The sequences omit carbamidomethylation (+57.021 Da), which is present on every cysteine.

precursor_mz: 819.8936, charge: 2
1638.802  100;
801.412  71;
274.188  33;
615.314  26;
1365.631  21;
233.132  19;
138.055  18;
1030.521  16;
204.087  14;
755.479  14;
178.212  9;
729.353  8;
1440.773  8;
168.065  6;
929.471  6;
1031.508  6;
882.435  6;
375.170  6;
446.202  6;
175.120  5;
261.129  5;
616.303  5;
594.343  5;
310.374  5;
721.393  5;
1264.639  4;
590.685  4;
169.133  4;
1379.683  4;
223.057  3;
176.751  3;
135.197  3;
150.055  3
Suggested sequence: M(ox)INAYTSLNPNQEK
Chance of being right: 99%
Modified residues: oxidation on M1
Theoretical neutral mass: 1637.7719 Da
Share of listed intensity explained: 21%
Bond coverage: 7 of 13
Measured neutral mass: 1637.773 Da
Fragment matches: y5 at 615.314 | a2 at 233.132 | y9 at 1030.521 | y6 at 729.353 | y8 at 929.471 | b3 at 375.170 | b4 at 446.202 | b2 at 261.129 | y11 at 1264.639

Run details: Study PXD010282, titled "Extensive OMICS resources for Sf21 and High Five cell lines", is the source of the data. Species listed for the study: Spodoptera frugiperda and Trichoplusia ni. Conditions of this sample: strain: High Five; material: cells; extract: tryptic peptides, high pH reversed-phase prefractionated; method: MaxQuant Andromeda peak list, HCD FTMS. Peptides were generated by digestion with trypsin. Fragment m/z values are singly charged equivalents where a charge could be assigned, and as recorded otherwise.